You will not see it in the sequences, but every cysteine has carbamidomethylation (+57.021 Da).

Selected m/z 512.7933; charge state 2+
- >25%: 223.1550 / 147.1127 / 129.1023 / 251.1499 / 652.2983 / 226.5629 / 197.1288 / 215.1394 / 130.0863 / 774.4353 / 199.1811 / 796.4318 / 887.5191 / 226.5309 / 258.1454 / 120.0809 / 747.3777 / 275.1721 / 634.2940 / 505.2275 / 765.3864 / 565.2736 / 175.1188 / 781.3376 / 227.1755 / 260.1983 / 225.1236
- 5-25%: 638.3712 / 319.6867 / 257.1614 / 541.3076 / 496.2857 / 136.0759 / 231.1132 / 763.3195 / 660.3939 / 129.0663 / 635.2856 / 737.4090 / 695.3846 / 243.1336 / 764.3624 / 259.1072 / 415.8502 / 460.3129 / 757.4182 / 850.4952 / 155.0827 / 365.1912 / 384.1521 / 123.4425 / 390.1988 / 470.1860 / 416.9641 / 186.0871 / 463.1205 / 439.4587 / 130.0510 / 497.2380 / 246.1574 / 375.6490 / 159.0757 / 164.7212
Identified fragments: {"y1 +K": 147.11, "y2 +L": 260.20, "y4 +SL": 460.31, "y6 +AE": 660.39, "y7 +N": 774.44, "y8 +L": 887.52, "b2 +HL": 251.15, "b3 +N": 365.19, "b5 +AE": 565.27, "b6 +S": 652.30, "b7 +L": 765.39, "y1-18": 129.10, "y1-17": 130.09, "y7-17": 757.42, "b6-18": 634.29, "b6-17": 635.29, "b7-18": 747.38, "a2": 223.16, "int(NA)": 186.09, "int(LL-28)": 199.18, "int(LL)": 227.18}
Potential peptides:
  HLNAESLLK, very strong
PTMs: none
Calculated mass: 1023.5713 Da
Share of listed intensity explained: 50%
Bond coverage: 7 of 8
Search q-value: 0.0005
Protein: Glutamate decarboxylase (FOMPIDRAFT_1056929, S8ESI2)
Protein positions: 6-14
Order taken from the database: A4-E5

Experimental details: The material is from Fomitopsis pinicola. Enzyme: trypsin. Recorded on Orbitrap Exploris 480.